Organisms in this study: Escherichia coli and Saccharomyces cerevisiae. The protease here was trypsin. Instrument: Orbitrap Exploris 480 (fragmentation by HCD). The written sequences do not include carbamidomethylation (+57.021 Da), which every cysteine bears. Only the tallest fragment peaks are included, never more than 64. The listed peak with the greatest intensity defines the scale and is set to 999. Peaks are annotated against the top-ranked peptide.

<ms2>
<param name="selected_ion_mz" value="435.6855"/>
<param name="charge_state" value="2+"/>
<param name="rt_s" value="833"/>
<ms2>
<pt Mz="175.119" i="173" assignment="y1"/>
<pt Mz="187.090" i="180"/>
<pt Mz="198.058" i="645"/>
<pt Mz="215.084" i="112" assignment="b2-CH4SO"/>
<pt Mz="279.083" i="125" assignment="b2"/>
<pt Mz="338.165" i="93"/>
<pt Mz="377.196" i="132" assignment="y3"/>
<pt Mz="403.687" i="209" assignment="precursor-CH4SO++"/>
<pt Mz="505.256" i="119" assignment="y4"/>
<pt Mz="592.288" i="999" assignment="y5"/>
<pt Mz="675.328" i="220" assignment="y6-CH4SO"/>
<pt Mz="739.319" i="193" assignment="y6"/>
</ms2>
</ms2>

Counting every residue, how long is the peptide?
A total of 7 residues.

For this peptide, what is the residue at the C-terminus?
Arginine, R.

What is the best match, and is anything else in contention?
MM(ox)SQAMR, probability 0.95

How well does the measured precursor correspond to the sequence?
The error is +0.8 ppm, given a calculated m/z of 435.6852.

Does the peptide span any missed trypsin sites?
It has none.

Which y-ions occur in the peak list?
y1, y3, y4, y5 and y6.

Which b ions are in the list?
b2.